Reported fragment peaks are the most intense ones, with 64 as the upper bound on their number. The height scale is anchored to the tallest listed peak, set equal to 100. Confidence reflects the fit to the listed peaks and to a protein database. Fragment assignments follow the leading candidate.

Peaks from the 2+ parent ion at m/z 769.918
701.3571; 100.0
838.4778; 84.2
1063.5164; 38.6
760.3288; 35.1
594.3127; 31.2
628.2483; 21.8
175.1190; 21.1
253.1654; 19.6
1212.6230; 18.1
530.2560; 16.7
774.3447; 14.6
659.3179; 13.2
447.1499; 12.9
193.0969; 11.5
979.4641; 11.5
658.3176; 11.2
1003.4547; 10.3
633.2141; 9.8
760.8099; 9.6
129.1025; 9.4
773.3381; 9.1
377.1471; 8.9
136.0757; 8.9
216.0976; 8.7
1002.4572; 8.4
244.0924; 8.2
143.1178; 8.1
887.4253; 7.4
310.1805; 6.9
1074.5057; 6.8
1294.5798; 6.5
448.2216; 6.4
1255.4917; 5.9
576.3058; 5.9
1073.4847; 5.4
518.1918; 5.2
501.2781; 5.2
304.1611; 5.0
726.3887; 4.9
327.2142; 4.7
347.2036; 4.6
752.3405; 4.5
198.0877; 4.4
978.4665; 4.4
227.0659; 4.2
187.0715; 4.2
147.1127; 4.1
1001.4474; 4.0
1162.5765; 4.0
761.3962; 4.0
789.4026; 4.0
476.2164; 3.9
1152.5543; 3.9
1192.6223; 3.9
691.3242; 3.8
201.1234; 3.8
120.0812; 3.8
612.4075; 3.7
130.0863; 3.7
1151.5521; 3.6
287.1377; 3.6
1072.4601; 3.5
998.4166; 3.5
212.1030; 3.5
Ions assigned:
m/z 143.1178: a1
m/z 175.1190: y1
m/z 327.2142: b2
m/z 347.2036: y3
m/z 701.3571: y7
m/z 838.4778: b7
m/z 1192.6223: b11
m/z 1212.6230: y12
Call: [Carbamidomethyl]-LRPSVLDPAGEATR
How sure: 0.35
Other candidates: other 0.65
Precursor neutral mass: 1537.821 Da

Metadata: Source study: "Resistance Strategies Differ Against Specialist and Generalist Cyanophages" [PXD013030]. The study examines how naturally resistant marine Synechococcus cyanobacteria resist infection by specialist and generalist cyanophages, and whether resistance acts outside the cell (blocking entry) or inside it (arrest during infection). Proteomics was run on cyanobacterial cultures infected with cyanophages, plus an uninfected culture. Conditions of this sample: organism: Synechococcus; treatment: cyanophage infection. Enzyme: trypsin. Which instrument and fragmentation? Q Exactive and HCD.